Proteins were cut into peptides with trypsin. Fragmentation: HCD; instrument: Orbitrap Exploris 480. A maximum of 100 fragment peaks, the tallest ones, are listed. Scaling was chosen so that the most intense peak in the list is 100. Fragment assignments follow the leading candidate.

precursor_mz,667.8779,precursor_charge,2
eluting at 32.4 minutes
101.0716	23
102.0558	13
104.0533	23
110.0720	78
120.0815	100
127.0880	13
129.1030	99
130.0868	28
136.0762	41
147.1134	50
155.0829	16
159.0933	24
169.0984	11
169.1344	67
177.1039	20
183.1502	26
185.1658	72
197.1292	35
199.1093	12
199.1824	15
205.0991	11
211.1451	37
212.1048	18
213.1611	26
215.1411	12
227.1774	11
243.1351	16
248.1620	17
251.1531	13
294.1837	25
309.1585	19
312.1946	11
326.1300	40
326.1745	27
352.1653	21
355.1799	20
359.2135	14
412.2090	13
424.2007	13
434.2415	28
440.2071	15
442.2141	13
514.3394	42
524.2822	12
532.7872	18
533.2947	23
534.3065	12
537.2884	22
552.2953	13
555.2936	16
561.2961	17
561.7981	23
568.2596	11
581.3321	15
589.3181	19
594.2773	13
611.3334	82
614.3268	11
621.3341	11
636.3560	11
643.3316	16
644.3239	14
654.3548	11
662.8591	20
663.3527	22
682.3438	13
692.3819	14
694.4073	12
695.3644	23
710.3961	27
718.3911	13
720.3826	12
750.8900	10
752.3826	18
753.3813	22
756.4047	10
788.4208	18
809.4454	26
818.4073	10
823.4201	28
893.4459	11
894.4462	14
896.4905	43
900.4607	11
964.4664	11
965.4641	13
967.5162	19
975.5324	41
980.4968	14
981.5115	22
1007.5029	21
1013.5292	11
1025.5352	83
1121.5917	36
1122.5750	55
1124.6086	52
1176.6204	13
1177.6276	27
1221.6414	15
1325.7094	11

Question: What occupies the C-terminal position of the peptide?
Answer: K (lysine).

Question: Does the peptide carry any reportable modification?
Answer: Nope.

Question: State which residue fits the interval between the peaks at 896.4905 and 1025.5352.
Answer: A residue mass of 129.0426, that of glutamate (E), matches the observed gap of 129.0447.

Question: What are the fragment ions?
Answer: 147.1134 -> y1 +K | 248.1620 -> y2 +T | 434.2415 -> y3 +W | 710.3961 -> y5 +YL | 896.4905 -> y7 +SV | 1025.5352 -> y8 +E | 1124.6086 -> y9 +V | 611.3334 -> y10++ +P | 211.1451 -> b2 +LP | 788.4208 -> b7 | 129.1030 -> y1-H2O | 130.0868 -> y1-NH3 | 692.3819 -> y5-H2O | 183.1502 -> a2 | 326.1745 -> internal-PVE | 102.0558 -> imm. E | 136.0762 -> imm. Y | 159.0933 -> imm. W

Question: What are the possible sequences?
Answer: LPVESVYLWTK (confident)
Probable second peptide in the scan: MGHIELAAPVSHIWYFK [z=3] - 294.1837 -> y2 | 326.1300 -> b3 | 568.2596 -> b5 | 752.3826 -> b7 | 823.4201 -> b8 | 980.4968 -> y7 | 1176.6204 -> y9